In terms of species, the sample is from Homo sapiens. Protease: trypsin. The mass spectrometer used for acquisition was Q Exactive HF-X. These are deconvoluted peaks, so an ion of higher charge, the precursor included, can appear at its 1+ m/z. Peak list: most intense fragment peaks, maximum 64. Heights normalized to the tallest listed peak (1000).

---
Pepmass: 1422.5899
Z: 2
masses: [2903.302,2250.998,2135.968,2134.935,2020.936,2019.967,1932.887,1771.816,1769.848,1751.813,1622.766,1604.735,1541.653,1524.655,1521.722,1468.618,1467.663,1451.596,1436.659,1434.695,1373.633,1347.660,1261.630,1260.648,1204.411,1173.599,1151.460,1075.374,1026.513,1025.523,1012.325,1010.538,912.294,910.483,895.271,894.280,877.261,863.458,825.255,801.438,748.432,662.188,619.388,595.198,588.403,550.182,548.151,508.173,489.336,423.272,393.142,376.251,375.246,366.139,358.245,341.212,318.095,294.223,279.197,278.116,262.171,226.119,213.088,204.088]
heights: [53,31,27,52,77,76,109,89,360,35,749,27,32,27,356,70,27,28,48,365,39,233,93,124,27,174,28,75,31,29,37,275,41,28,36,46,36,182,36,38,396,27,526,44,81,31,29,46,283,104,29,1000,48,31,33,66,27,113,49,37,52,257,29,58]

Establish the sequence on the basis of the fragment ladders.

The 2+ precursor at m/z 1422.5899 corresponds to a neutral mass of 2843.165 Da.

y ions in order from the C-terminus, measured from water plus a proton (19.018):
y 294.223: +275.205 = residues not identified by this step
y 423.272: +129.049 = E
y 619.388: +196.116 = perhaps P + V (order unknown)
y 748.432: +129.044 = E
y 863.458: +115.026 = D
y 1010.538: +147.080 = F
y 1173.599: +163.061 = Y
y 1347.660: +174.061 = a mass that would fit S + S
y 1434.695: +87.035 = S
y 1521.722: +87.027 = S
y 1622.766: +101.044 = T
y 1769.848: +147.082 = F
From: last y ion; to: whole peptide (MH+); difference: 1074.32 = residues not identified by this step

b series | from N-terminus | start H+ (1.007):
b2 278.116: +277.109 = perhaps N + Y (order unknown)
b3 393.142: +115.026 = D
b4 508.173: +115.031 = D
b5 595.198: +87.025 = S
b7 825.255: +230.057 = a mass that would fit D + D
b8 912.294: +87.039 = S

Joining the ladders at b 912.294 and y 1769.848: 163.04 = Y

Together the steps give (277.109 Da)DDS(230.057 Da)SYFTSS(174.061 Da)YFDE(196.116 Da)E(275.205 Da), with each open stretch written as its mass.

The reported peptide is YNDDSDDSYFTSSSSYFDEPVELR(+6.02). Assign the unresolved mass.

YN accounts for the 277.109 gap (calc. 277.106).
DD accounts for the 230.057 gap (calc. 230.054).
SS accounts for the 174.061 gap (calc. 174.064).
PV accounts for the 196.116 gap (calc. 196.121).
LR(+6.02) accounts for the 275.205 gap (calc. 275.205).
The whole peptide comes to 2843.167 Da, against 2843.165 measured.

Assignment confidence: firm
Matched peaks: 278.12 is b2, 294.22 is y2, 318.10 is int DDS, 393.14 is b3, 423.27 is y3, 508.17 is b4, 595.20 is b5, 619.39 is y5, 748.43 is y6, 825.26 is b7, 863.46 is y7, 894.28 is b8-H2O, 895.27 is b8-NH3, 912.29 is b8, 1010.54 is y8, 1173.60 is y9, 1204.41 is b10-H2O, 1347.66 is y11, 1434.70 is y12, 1521.72 is y13, 1604.74 is y14-H2O, 1622.77 is y14, 1751.81 is y15-H2O, 1769.85 is y15, 1932.89 is y16, 2019.97 is y17, 2134.94 is y18